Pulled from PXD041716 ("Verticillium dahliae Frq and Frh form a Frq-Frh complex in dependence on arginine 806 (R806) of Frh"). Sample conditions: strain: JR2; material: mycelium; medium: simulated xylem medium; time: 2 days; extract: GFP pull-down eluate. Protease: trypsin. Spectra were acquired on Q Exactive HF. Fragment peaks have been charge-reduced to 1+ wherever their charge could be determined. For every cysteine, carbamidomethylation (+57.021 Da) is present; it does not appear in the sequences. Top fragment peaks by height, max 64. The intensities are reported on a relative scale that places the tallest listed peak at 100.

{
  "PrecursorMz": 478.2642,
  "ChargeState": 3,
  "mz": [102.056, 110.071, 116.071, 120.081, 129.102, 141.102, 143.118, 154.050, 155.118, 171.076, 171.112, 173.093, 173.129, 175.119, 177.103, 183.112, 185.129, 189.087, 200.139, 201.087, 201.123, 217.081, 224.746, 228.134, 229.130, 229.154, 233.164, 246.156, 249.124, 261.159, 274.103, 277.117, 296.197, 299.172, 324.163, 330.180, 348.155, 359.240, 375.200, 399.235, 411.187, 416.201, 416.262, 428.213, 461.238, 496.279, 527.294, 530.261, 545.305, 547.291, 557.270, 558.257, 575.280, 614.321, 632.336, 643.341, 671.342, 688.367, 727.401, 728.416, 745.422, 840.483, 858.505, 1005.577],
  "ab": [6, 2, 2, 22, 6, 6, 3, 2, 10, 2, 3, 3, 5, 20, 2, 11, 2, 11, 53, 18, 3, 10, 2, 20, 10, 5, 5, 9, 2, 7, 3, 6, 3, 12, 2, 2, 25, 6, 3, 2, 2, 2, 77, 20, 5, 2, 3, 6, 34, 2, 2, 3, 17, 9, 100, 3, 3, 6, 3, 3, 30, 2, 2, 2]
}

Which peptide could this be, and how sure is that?
NIAEFLLSEGLAR [near certain, 99%]

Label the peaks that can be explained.
y(1) 175.119; y(2) 246.156; y(3) 359.240; y(4) 416.262; y(5) 545.305; y(6) 632.336; y(7) 745.422; y(8) 858.505; y(9) 1005.577; b(2) 228.134; b(3) 299.172; b(4) 428.213; b(5) 575.280; b(6) 688.367; y(2)-NH3 229.130; y(4)-NH3 399.235; y(5)-H2O 527.294; y(6)-H2O 614.321; b(4)-NH3 411.187; b(5)-H2O 557.270; b(5)-NH3 558.257; b(6)-NH3 671.342; a(2) 200.139; a(5) 547.291; GL-CO internal 143.118; GL internal 171.112; AE-CO internal 173.093; LS-CO internal 173.129; LS-H2O internal 183.112; IA internal 185.129; SE-CO internal 189.087; AE internal 201.087; LS internal 201.123; SE internal 217.081; FL-CO internal 233.164; EF-CO internal 249.124; FL internal 261.159; SEG internal 274.103; EF internal 277.117; AEF internal 348.155; IAEF internal 461.238; imm E 102.056; imm F 120.081

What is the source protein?
Probable endonuclease LCL3 (BJF96_g5256, A0AA45ALV3), residues 263 to 275 (not unique: other genes encoding it, 1).